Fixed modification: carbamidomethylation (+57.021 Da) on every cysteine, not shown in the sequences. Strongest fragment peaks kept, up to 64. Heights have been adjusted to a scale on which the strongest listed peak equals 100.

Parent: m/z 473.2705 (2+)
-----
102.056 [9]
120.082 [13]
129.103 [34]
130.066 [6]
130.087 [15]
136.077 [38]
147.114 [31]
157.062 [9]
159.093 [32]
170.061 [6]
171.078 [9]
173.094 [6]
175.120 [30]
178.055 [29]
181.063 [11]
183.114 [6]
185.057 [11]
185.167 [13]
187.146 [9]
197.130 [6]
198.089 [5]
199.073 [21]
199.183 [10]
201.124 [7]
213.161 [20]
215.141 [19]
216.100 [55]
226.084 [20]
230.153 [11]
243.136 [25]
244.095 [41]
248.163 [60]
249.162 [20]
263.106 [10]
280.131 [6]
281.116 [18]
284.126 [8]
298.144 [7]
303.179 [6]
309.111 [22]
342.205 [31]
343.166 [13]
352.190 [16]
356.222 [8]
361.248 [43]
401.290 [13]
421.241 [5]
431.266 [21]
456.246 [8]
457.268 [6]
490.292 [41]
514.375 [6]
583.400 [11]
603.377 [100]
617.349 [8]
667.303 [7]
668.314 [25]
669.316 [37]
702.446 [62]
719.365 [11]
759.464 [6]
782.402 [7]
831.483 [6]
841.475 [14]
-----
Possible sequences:
  NEVLEITK [99%]
Modified residues: none
Elemental formula: C41H72N10O15
Mass error: +9.1 ppm
Share of listed intensity explained: 57%
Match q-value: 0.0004
Residues the ladder does not order: none
Peak labels:
  102.056 imm E
  129.103 y1-H2O
  130.087 y1-NH3
  147.114 y1
  185.167 VL-CO internal
  187.146 IT-CO internal
  197.130 IT-H2O internal
  213.161 VL internal
  215.141 IT internal
  216.100 a2
  226.084 b2-H2O
  230.153 y2-H2O
  243.136 LE internal
  244.095 b2
  248.163 y2
  342.205 EVL internal
  343.166 b3
  356.222 LEI internal
  361.248 y3
  456.246 b4
  457.268 LEIT internal
  490.292 y4
  603.377 y5
  702.446 y6
  782.402 b7-NH3
  831.483 y7

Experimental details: Digestion protease: trypsin. Spectra were acquired by HCD fragmentation; the instrument was Orbitrap Fusion Lumos.